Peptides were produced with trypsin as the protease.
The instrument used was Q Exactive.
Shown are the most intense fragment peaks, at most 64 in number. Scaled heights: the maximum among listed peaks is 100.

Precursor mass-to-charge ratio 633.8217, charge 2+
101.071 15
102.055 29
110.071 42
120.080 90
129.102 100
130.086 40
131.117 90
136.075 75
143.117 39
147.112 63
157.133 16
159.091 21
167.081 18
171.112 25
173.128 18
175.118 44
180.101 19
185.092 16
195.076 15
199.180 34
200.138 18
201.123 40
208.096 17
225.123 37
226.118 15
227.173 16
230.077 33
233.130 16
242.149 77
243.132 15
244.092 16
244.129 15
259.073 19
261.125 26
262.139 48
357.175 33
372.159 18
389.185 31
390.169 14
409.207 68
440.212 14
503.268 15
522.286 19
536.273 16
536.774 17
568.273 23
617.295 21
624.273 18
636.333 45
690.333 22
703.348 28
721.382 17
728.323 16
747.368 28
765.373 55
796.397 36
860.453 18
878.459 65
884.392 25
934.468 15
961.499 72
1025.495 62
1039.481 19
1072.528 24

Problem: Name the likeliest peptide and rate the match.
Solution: {"LQM(+15.99)LENIFDK": "high"}

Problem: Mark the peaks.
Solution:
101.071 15 immonium Q
102.055 29 immonium E
110.071 42 unknown
120.080 90 immonium F
129.102 100 y1-H2O
130.086 40 y1-NH3
131.117 90 unknown
136.075 75 unknown
143.117 39 unknown
147.112 63 y1
157.133 16 unknown
159.091 21 unknown
167.081 18 unknown
171.112 25 unknown
173.128 18 unknown
175.118 44 unknown
180.101 19 unknown
185.092 16 unknown
195.076 15 unknown
199.180 34 unknown
200.138 18 unknown
201.123 40 unknown
208.096 17 unknown
225.123 37 b2-NH3
226.118 15 unknown
227.173 16 unknown
230.077 33 unknown
233.130 16 unknown
242.149 77 b2
243.132 15 unknown
244.092 16 unknown
244.129 15 y2-H2O
259.073 19 unknown
261.125 26 unknown
262.139 48 y2
357.175 33 int(LEN)
372.159 18 b3-NH3
389.185 31 b3
390.169 14 int(M(+15.99)LE)
409.207 68 y3
440.212 14 unknown
503.268 15 unknown
522.286 19 y4
536.273 16 unknown
536.774 17 unknown
568.273 23 y9-H2O(2+)
617.295 21 unknown
624.273 18 unknown
636.333 45 y5
690.333 22 unknown
703.348 28 unknown
721.382 17 unknown
728.323 16 b6-NH3
747.368 28 y6-H2O
765.373 55 y6
796.397 36 unknown
860.453 18 y7-H2O
878.459 65 y7
884.392 25 unknown
934.468 15 unknown
961.499 72 y8-CH4SO
1025.495 62 y8
1039.481 19 unknown
1072.528 24 unknown